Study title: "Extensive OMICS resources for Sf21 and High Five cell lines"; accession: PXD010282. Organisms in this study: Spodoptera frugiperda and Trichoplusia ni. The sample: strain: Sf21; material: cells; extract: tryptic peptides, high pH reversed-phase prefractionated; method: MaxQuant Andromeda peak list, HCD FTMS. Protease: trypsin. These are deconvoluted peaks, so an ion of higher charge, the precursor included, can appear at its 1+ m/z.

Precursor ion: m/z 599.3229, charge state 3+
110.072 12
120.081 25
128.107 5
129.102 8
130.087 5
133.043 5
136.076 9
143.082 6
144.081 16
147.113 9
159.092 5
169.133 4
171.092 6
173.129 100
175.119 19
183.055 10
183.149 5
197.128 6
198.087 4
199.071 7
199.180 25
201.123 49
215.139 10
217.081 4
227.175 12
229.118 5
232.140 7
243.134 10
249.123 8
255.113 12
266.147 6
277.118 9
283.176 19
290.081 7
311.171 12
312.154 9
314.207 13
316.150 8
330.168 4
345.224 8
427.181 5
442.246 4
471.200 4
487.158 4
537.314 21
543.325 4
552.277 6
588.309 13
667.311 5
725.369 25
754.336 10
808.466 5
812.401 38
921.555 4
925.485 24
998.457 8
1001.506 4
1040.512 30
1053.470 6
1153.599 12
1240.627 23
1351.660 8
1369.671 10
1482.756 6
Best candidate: SILLESLDLSHNEIGR
Posterior probability: 60%
Runners-up: SLLLESLDLSHNEIGR (40%)
Identified fragments for the leading candidate: 175.119 -> y1, 232.140 -> y2, 345.224 -> y3, 588.309 -> y5, 725.369 -> y6, 812.401 -> y7, 925.485 -> y8, 1040.512 -> y9, 1153.599 -> y10, 1240.627 -> y11, 1369.671 -> y12, 1482.756 -> y13, 201.123 -> b2, 314.207 -> b3, 1351.660 -> y12-H2O, 173.129 -> a2, 199.071 -> int. ES-H2O, 199.180 -> int. IL-CO, 215.139 -> int. LE-CO, 217.081 -> int. ES, 227.175 -> int. IL, 229.118 -> int. LD, 243.134 -> int. LE, 312.154 -> int. LES-H2O, 316.150 -> int. SLD, 330.168 -> int. LES, 110.072 -> immonium H